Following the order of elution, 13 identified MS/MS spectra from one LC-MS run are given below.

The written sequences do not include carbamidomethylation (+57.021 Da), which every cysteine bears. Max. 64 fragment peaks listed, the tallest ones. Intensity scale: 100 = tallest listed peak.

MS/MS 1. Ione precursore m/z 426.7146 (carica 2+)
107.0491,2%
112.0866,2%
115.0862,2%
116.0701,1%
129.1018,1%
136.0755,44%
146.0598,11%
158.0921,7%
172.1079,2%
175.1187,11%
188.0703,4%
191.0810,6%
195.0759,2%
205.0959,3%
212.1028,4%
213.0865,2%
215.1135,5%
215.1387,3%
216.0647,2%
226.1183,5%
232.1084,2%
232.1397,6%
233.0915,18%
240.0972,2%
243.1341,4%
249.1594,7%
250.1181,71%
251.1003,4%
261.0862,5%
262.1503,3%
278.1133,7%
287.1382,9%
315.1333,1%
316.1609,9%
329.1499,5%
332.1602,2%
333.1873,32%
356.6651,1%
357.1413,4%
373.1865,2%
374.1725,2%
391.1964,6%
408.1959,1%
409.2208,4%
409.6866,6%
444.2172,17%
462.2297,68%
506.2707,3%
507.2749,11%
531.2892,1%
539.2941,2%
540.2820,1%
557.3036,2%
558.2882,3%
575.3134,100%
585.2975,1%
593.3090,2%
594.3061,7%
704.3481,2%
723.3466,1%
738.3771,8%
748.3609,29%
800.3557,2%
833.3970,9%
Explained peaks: {"175.1187": "y1", "232.1397": "y2", "333.1873": "y3", "462.2297": "y4", "575.3134": "y5", "738.3771": "y6", "278.1133": "b2", "391.1964": "b3", "158.0921": "y1-NH3", "215.1135": "y2-NH3", "316.1609": "y3-NH3", "444.2172": "y4-H2O", "557.3036": "y5-H2O", "558.2882": "y5-NH3", "261.0862": "b2-NH3", "373.1865": "b3-H2O", "374.1725": "b3-NH3", "250.1181": "a2", "215.1387": "internal LE-CO", "243.1341": "internal LE", "112.0866": "Imm-R-NH3", "136.0755": "Imm-Y"}
Hits:
- NYLETGR | near certain
Calculated monoisotopic mass: 851.4137 Da
Matched intensity: 69%
Measured neutral mass: 851.415 Da

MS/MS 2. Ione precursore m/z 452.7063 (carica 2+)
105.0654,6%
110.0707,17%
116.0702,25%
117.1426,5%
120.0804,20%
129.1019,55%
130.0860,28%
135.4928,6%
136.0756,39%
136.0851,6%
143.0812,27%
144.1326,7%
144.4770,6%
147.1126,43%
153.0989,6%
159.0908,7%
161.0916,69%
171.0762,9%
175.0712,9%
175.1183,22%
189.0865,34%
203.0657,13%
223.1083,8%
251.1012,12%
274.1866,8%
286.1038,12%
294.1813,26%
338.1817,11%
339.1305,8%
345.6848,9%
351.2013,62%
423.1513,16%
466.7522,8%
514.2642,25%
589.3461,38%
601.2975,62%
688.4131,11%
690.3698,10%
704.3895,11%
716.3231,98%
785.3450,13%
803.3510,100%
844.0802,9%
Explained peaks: {"147.1126": "y1", "294.1813": "y2", "351.2013": "y3", "514.2642": "y4", "601.2975": "y5", "716.3231": "y6", "803.3510": "y7", "189.0865": "b2", "129.1019": "y1-H2O", "130.0860": "y1-NH3", "785.3450": "y7-H2O", "171.0762": "b2-H2O", "286.1038": "b3-H2O", "161.0916": "a2", "175.0712": "internal SD-CO", "203.0657": "internal SD", "223.1083": "internal SY-CO", "251.1012": "internal SY", "423.1513": "internal DSYG", "120.0804": "Imm-F", "136.0756": "Imm-Y"}
Hits:
- TSDSYGFK | near certain
Calculated monoisotopic mass: 903.3974 Da
Matched intensity: 74%
Measured neutral mass: 903.398 Da

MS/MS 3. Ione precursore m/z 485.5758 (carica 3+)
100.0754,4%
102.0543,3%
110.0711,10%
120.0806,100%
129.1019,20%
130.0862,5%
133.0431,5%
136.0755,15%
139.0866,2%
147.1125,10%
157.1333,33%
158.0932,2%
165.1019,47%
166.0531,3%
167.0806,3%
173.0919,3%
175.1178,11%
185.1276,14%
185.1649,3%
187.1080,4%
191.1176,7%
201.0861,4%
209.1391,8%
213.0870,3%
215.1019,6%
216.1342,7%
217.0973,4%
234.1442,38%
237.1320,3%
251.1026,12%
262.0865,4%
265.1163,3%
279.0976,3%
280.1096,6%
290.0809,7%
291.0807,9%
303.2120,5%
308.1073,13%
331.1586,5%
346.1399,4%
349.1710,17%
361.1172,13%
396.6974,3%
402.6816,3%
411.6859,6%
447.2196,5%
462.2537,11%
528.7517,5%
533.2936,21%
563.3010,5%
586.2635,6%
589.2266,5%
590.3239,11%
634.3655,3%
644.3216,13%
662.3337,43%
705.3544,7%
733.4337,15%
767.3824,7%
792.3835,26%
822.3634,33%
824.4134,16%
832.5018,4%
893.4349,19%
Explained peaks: {"175.1178": "y1", "303.2120": "y2", "590.3239": "y5", "705.3544": "y6", "792.3835": "y7", "396.6974": "y7 2+", "893.4349": "y8", "447.2196": "y8 2+", "528.7517": "y9 2+", "586.2635": "y10 2+", "185.1276": "b2", "158.0932": "y1-NH3", "157.1333": "a2", "102.0543": "Imm-E", "136.0755": "Imm-Y"}
Hits:
- ALVDYTSDSAEKR | near certain
Calculated monoisotopic mass: 1453.7049 Da
Matched intensity: 22%
Measured neutral mass: 1453.706 Da

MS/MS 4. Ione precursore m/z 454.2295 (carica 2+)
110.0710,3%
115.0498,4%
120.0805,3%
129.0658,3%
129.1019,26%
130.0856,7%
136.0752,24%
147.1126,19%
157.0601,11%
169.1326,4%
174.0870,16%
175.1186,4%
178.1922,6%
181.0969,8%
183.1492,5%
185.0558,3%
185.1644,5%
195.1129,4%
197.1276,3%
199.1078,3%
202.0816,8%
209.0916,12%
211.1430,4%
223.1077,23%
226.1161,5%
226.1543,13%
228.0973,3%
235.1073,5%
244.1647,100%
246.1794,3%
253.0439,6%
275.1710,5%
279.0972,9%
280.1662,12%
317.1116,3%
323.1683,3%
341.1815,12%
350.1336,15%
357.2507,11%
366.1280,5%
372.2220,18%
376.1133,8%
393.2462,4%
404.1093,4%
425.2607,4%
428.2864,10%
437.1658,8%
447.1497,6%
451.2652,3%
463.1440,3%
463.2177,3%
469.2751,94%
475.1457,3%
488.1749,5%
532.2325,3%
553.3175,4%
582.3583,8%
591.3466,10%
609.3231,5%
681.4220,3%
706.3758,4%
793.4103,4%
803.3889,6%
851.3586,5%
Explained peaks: {"147.1126": "y1", "244.1647": "y2", "357.2507": "y3", "428.2864": "y4", "591.3466": "y5", "706.3758": "y6", "793.4103": "y7", "202.0816": "b2", "317.1116": "b3", "129.1019": "y1-H2O", "130.0856": "y1-NH3", "226.1543": "y2-H2O", "185.0558": "b2-NH3", "463.1440": "b4-NH3", "174.0870": "a2", "350.1336": "internal DYA", "366.1280": "internal SDY", "437.1658": "internal SDYA", "463.2177": "internal DYAI", "136.0752": "Imm-Y"}
Hits:
- NSDYAIPK | near certain
Calculated monoisotopic mass: 906.4447 Da
Matched intensity: 45%
Measured neutral mass: 906.444 Da

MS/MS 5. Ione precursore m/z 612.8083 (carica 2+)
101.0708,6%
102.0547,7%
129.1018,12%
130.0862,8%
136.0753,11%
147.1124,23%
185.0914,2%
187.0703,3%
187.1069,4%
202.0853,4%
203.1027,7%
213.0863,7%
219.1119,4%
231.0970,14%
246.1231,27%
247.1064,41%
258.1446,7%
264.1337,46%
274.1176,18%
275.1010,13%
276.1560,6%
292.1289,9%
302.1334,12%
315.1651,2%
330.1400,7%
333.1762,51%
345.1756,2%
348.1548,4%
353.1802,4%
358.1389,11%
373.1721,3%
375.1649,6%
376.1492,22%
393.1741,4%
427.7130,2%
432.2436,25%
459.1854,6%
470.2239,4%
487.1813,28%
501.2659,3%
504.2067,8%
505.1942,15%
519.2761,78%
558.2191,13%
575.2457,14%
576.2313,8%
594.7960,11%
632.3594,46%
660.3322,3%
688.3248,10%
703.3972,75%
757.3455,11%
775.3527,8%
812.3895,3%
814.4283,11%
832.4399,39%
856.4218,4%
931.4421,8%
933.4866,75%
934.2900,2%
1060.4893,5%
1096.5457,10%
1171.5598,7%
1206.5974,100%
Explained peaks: {"147.1124": "y1", "276.1560": "y2", "333.1762": "y3", "432.2436": "y4", "519.2761": "y5", "632.3594": "y6", "703.3972": "y7", "832.4399": "y8", "933.4866": "y9", "1096.5457": "y10", "292.1289": "b2", "393.1741": "b3", "129.1018": "y1-H2O", "130.0862": "y1-NH3", "258.1446": "y2-H2O", "315.1651": "y3-H2O", "501.2659": "y5-H2O", "814.4283": "y8-H2O", "274.1176": "b2-H2O", "275.1010": "b2-NH3", "375.1649": "b3-H2O", "376.1492": "b3-NH3", "504.2067": "b4-H2O", "505.1942": "b4-NH3", "575.2457": "b5-H2O", "576.2313": "b5-NH3", "688.3248": "b6-H2O", "775.3527": "b7-H2O", "931.4421": "b9-H2O", "1060.4893": "b10-H2O", "101.0708": "a1", "264.1337": "a2", "187.0703": "internal GE", "187.1069": "internal SV", "203.1027": "internal TE-CO", "213.0863": "internal TE-H2O", "231.0970": "internal TE", "302.1334": "internal TEA", "373.1721": "internal SVGE", "102.0547": "Imm-E", "136.0753": "Imm-Y"}
Hits:
- QYTEAISVGEK | near certain
Calculated monoisotopic mass: 1223.6034 Da
Matched intensity: 71%
Measured neutral mass: 1223.602 Da

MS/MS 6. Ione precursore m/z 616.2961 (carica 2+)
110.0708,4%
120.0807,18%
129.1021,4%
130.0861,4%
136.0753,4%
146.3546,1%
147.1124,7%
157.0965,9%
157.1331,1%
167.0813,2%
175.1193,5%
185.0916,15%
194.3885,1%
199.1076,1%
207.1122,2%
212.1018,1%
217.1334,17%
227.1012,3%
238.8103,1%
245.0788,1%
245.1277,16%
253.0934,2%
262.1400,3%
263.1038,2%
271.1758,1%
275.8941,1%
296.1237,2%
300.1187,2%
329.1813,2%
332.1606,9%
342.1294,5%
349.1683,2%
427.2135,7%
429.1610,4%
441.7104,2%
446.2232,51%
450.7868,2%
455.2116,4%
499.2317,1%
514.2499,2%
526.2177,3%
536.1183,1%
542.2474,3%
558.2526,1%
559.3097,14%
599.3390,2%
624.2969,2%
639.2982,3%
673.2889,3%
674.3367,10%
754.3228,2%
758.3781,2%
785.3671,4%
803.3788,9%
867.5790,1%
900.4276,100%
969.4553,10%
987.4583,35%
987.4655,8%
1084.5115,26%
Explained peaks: {"147.1124": "y1", "262.1400": "y2", "349.1683": "y3", "446.2232": "y4", "559.3097": "y5", "674.3367": "y6", "803.3788": "y7", "900.4276": "y8", "987.4655": "y9", "1084.5115": "y10", "245.1277": "b2", "332.1606": "b3", "558.2526": "b5", "673.2889": "b6", "129.1021": "y1-H2O", "130.0861": "y1-NH3", "785.3671": "y7-H2O", "441.7104": "y8-H2O 2+", "969.4553": "y9-H2O", "217.1334": "a2", "157.0965": "internal PS-CO", "167.0813": "internal PS-H2O", "185.0916": "internal PS", "199.1076": "internal PE-CO", "227.1012": "internal PE", "245.0788": "internal ED", "300.1187": "internal PSD", "342.1294": "internal PED", "429.1610": "internal SPED", "455.2116": "internal PEDI", "526.2177": "internal PSPED", "639.2982": "internal PSPEDI", "120.0807": "Imm-F"}
Hits:
- FPSPEDIPSDK | near certain
Calculated monoisotopic mass: 1230.5768 Da
Matched intensity: 80%
Measured neutral mass: 1230.578 Da

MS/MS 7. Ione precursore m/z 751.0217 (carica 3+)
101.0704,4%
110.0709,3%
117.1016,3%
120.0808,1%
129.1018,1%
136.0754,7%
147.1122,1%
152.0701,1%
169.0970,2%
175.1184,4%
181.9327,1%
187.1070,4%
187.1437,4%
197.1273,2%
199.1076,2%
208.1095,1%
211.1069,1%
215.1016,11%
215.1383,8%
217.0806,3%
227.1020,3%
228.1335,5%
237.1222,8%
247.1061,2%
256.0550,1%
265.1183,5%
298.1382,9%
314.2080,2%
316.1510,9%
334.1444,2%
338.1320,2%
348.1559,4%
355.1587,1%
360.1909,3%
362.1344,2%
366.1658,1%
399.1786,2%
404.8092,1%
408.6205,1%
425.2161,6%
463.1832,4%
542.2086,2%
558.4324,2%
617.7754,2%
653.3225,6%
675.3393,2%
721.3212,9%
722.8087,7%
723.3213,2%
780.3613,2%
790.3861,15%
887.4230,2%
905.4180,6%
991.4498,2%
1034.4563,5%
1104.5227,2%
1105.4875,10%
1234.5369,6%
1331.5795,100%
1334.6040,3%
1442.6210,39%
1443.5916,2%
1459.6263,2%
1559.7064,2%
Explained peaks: {"175.1184": "y1", "425.2161": "y3", "653.3225": "y5", "790.3861": "y6", "905.4180": "y7", "1034.4563": "y8", "1105.4875": "y9", "1234.5369": "y10", "617.7754": "y10 2+", "1331.5795": "y11", "1459.6263": "y12", "215.1016": "b2", "316.1510": "b3", "1442.6210": "y12-NH3", "721.3212": "y12-H2O 2+", "298.1382": "b3-H2O", "675.3393": "b6-H2O", "187.1070": "a2", "187.1437": "internal TL-CO", "197.1273": "internal TL-H2O", "199.1076": "internal PE-CO", "215.1383": "internal TL", "217.0806": "internal DT", "227.1020": "internal PE", "228.1335": "internal VQ", "237.1222": "internal TY-CO", "247.1061": "internal TY-H2O", "265.1183": "internal TY", "314.2080": "internal TLV", "348.1559": "internal TYT-H2O", "366.1658": "internal TYT", "542.2086": "internal PEAED", "101.0704": "Imm-Q", "110.0709": "Imm-H", "136.0754": "Imm-Y"}
Hits:
- VDTYTLVQPEAEDHVESYR | near certain
Calculated monoisotopic mass: 2250.0441 Da
Matched intensity: 84%
Measured neutral mass: 2250.043 Da

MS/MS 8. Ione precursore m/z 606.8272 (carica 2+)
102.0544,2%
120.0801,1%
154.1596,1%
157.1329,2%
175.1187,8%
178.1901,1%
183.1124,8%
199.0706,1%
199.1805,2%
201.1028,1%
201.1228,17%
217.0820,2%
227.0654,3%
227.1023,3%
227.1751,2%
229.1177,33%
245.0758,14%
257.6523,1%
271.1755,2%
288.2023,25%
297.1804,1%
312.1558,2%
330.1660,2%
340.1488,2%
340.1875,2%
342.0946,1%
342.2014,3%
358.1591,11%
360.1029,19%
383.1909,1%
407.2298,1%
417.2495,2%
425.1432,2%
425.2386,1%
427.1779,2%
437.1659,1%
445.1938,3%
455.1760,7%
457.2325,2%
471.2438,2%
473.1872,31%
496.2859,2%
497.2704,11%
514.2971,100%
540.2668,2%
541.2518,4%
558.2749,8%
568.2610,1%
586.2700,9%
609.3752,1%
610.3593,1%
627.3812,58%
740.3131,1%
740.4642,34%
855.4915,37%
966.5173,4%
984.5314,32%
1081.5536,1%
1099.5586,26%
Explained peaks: {"175.1187": "y1", "288.2023": "y2", "514.2971": "y4", "627.3812": "y5", "740.4642": "y6", "855.4915": "y7", "984.5314": "y8", "1099.5586": "y9", "229.1177": "b2", "358.1591": "b3", "473.1872": "b4", "586.2700": "b5", "271.1755": "y2-NH3", "496.2859": "y4-H2O", "497.2704": "y4-NH3", "609.3752": "y5-H2O", "610.3593": "y5-NH3", "966.5173": "y8-H2O", "1081.5536": "y9-H2O", "340.1488": "b3-H2O", "455.1760": "b4-H2O", "568.2610": "b5-H2O", "201.1228": "a2", "330.1660": "a3", "445.1938": "a4", "558.2749": "a5", "199.1805": "internal II-CO", "217.0820": "internal DE-CO", "227.0654": "internal DE-H2O", "227.1023": "internal PE", "227.1751": "internal II", "245.0758": "internal DE", "340.1875": "internal IPE", "342.0946": "internal DED-H2O", "342.2014": "internal DII", "360.1029": "internal DED", "471.2438": "internal EDII", "102.0544": "Imm-E"}
Hits:
- LDEDIIPELR | near certain
Calculated monoisotopic mass: 1211.6398 Da
Matched intensity: 93%
Measured neutral mass: 1211.640 Da

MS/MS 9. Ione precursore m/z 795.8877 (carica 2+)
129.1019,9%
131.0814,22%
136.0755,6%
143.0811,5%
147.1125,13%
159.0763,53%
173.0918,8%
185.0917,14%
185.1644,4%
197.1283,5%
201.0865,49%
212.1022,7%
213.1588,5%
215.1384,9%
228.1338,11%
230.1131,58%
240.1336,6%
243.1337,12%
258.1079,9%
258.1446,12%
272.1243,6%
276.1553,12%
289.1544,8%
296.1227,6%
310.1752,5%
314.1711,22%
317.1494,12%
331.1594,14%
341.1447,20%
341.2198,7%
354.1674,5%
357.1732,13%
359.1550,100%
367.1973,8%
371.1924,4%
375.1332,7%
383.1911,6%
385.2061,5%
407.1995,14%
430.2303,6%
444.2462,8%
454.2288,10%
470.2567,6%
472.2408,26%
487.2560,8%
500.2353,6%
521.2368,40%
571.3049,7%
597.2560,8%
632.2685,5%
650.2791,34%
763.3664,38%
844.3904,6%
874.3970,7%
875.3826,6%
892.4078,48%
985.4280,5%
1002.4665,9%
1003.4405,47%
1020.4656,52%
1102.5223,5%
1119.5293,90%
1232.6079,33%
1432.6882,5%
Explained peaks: {"147.1125": "y1", "276.1553": "y2", "407.1995": "y3", "521.2368": "y4", "650.2791": "y5", "763.3664": "y6", "892.4078": "y7", "1020.4656": "y8", "1119.5293": "y9", "1232.6079": "y10", "1432.6882": "y12", "159.0763": "b2", "230.1131": "b3", "359.1550": "b4", "472.2408": "b5", "571.3049": "b6", "129.1019": "y1-H2O", "258.1446": "y2-H2O", "632.2685": "y5-H2O", "874.3970": "y7-H2O", "875.3826": "y7-NH3", "1002.4665": "y8-H2O", "1003.4405": "y8-NH3", "212.1022": "b3-H2O", "341.1447": "b4-H2O", "454.2288": "b5-H2O", "131.0814": "a2", "331.1594": "a4", "444.2462": "a5", "143.0811": "internal AA", "173.0918": "internal AE-CO", "185.1644": "internal IV-CO", "201.0865": "internal AE", "213.1588": "internal IV", "215.1384": "internal EI-CO", "228.1338": "internal VQ", "243.1337": "internal EI", "258.1079": "internal QE", "272.1243": "internal AAE", "314.1711": "internal AEI", "341.2198": "internal IVQ", "357.1732": "internal VQE", "371.1924": "internal QEI", "375.1332": "internal ENM", "385.2061": "internal AAEI", "470.2567": "internal EIVQ", "500.2353": "internal QEIE"}
Hits:
- SAAEIVQEIENMEK | near certain
Calculated monoisotopic mass: 1589.7607 Da
Matched intensity: 89%
Measured neutral mass: 1589.761 Da

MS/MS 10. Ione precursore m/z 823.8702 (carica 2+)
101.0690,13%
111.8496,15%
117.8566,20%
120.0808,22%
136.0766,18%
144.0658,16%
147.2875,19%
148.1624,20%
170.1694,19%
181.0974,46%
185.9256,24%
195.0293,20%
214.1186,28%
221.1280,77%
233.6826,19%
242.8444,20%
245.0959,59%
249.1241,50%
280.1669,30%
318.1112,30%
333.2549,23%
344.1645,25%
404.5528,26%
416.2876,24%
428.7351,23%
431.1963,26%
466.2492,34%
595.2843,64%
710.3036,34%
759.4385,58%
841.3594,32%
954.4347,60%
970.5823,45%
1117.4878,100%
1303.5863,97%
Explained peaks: {"466.2492": "y4", "595.2843": "y5", "710.3036": "y6", "841.3594": "y7", "954.4347": "y8", "1117.4878": "y9", "1303.5863": "y10", "245.0959": "b2", "344.1645": "b3", "181.0974": "b2-CH4SO", "280.1669": "b3-CH4SO", "120.0808": "Imm-F", "136.0766": "Imm-Y"}
Hits:
- M(ox)PVWYIMDEFGSR | near certain
Calculated monoisotopic mass: 1645.7269 Da
Matched intensity: 50%
Measured neutral mass: 1645.726 Da

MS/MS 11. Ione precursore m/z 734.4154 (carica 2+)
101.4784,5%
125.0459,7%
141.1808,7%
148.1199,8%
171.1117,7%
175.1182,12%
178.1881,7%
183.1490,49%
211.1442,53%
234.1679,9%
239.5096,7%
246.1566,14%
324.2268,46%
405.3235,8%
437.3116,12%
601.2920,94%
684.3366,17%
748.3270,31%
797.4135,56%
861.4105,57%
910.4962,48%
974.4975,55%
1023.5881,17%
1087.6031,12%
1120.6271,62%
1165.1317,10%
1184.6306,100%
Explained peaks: {"175.1182": "y1", "246.1566": "y2", "601.2920": "y5", "748.3270": "y6", "861.4105": "y7", "974.4975": "y8", "1184.6306": "y10", "171.1117": "b2", "797.4135": "y7-CH4SO", "910.4962": "y8-CH4SO", "1120.6271": "y10-CH4SO", "183.1490": "internal LP-CO", "211.1442": "internal LP", "324.2268": "internal LPL", "437.3116": "internal LPLL"}
Hits:
- LGLPLLLM(ox)PEEAR | near certain
Calculated monoisotopic mass: 1466.8167 Da
Matched intensity: 86%
Measured neutral mass: 1466.816 Da

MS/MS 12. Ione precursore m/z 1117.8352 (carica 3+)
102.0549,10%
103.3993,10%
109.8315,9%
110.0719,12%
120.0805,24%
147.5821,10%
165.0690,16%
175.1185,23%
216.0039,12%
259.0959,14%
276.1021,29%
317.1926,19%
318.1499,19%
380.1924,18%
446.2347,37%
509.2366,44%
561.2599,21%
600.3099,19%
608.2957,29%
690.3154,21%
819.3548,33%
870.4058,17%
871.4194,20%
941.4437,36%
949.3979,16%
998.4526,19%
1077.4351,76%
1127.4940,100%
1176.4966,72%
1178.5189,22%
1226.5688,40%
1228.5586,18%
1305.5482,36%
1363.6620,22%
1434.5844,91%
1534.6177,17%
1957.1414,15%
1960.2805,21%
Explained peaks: {"175.1185": "y1", "317.1926": "y3", "446.2347": "y4", "561.2599": "y5", "690.3154": "y6", "819.3548": "y7", "1077.4351": "y9", "1176.4966": "y10", "1305.5482": "y11", "1434.5844": "y12", "380.1924": "b3", "509.2366": "b4", "608.2957": "b5", "870.4058": "b7", "941.4437": "b8", "998.4526": "b9", "1127.4940": "b10", "1226.5688": "b11", "276.1021": "internal M(ox)Q", "318.1499": "internal GIM(ox)", "102.0549": "Imm-E", "110.0719": "Imm-H", "120.0805": "Imm-F"}
Hits:
- LEHEVFDAGEVFGIM(ox)QVEEVEEEEDEAAR | near certain
Calculated monoisotopic mass: 3350.4773 Da
Matched intensity: 77%
Measured neutral mass: 3350.484 Da

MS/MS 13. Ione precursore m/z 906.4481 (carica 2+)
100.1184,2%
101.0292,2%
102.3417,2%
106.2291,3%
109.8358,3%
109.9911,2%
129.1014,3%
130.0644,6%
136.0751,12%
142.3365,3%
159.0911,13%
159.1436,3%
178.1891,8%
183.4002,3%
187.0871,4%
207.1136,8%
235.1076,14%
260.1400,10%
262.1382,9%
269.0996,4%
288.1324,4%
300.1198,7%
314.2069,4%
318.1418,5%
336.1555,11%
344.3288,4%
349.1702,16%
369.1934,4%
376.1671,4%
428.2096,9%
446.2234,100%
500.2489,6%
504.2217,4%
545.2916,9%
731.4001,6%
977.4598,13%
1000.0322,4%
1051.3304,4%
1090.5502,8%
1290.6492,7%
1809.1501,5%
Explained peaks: {"262.1382": "y2", "349.1702": "y3", "446.2234": "y4", "545.2916": "y5", "731.4001": "y7", "977.4598": "y9", "1090.5502": "y10", "1290.6492": "y12", "235.1076": "b2", "336.1555": "b3", "129.1014": "y1-H2O", "428.2096": "y4-H2O", "318.1418": "b3-H2O", "504.2217": "b4-H2O", "207.1136": "a2", "260.1400": "internal TW-CO", "288.1324": "internal TW", "300.1198": "internal PSD", "314.2069": "internal SII", "136.0751": "Imm-Y", "159.0911": "Imm-W"}
Hits:
- YATWSIIMDSVVPSDK | near certain
Calculated monoisotopic mass: 1810.8811 Da
Matched intensity: 78%
Measured neutral mass: 1810.882 Da

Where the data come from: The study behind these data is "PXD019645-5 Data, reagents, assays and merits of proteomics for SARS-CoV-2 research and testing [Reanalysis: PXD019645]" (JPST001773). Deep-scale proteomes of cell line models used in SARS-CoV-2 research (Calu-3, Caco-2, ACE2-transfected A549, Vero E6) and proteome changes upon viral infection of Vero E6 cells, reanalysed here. Proteolysis: trypsin. Source instrument: Orbitrap Fusion Lumos.